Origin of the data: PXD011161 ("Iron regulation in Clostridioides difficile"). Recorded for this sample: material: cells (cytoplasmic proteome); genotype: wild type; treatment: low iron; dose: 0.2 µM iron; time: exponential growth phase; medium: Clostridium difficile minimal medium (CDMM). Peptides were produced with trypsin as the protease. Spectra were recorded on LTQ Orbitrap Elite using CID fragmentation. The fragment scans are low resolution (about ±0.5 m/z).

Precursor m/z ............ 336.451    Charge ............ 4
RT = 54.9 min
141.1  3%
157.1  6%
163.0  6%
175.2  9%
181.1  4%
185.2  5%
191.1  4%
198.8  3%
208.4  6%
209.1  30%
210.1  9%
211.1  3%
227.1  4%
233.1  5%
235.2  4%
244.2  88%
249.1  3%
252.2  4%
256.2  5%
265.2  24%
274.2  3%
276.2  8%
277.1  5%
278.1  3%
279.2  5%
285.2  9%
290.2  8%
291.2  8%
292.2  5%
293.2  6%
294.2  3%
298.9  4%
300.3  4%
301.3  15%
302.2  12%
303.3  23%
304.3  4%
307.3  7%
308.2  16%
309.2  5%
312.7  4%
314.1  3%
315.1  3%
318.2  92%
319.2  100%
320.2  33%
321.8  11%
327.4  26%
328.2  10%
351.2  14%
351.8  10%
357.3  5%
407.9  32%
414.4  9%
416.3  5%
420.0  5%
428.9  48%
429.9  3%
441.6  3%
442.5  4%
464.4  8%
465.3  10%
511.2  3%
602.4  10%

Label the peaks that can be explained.
mz,ion
175.2,y1
303.3,y2
416.3,y3
244.2,y4++
602.4,y5
351.2,y6++
407.9,y7++
465.3,y8++
414.4,b3
265.2,b4++
321.8,b5++
428.9,b7++
285.2,b2 or y2-H2O

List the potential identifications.
RKEDLVDALKR [confident]

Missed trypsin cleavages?
3; cleavage was missed after R1, K2 and K10.

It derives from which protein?
PTS system mannose/fructose/sorbose family transporter subunit IID (KRQ00_001501, A0A9P3U168), residues 68 to 78 (other genes whose proteins hold it: 1).

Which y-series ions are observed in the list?
y1, y2, y3, y4, y5, y6, y7 and y8.